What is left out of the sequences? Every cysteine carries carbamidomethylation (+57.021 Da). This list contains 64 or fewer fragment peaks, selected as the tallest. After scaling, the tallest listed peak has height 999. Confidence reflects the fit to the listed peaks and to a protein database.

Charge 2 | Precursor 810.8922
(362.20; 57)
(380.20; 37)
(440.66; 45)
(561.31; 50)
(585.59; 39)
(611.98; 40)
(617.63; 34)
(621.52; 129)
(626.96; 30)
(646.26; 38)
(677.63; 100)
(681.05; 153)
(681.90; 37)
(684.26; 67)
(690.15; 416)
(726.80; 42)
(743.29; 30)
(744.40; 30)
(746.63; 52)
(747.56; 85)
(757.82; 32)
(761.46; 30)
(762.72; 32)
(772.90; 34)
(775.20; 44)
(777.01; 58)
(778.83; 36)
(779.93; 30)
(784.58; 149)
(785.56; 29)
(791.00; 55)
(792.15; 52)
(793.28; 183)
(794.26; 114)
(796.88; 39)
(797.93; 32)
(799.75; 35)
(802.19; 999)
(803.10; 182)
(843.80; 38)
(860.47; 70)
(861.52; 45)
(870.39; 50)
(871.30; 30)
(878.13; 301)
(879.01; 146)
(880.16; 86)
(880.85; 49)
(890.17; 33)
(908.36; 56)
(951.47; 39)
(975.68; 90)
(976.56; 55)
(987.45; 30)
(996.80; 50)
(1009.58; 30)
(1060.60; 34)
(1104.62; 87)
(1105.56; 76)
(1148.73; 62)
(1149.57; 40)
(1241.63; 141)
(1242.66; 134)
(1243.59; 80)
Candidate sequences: {"EIHHEDIWSIGER": "99%"}
Mods: none
Formula: C71H105N21O23
Taxon: Chlamydomonas reinhardtii
Order not fixed by the main ion series: E1-I2, S9-R13
Peak identities:
* 561.31 = y5
* 747.56 = y6
* 860.47 = y7
* 975.68 = y8
* 1104.62 = y9
* 1241.63 = y10
* 621.52 = y10++
* 690.15 = y11++
* 380.20 = b3
* 646.26 = b5
* 761.46 = b6
* 1060.60 = b8
* 681.05 = y11-H2O++
* 362.20 = b3-H2O
* 743.29 = b6-H2O
* 802.19 = p-H2O++
* 861.52 = y7 isotope
* 976.56 = y8 isotope
* 1105.56 = y9 isotope

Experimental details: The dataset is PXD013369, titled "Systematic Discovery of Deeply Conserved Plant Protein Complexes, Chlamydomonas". Source organism: Chlamydomonas reinhardtii. Enzyme: trypsin. Low-resolution MS/MS; allow 0.5 m/z on fragment masses.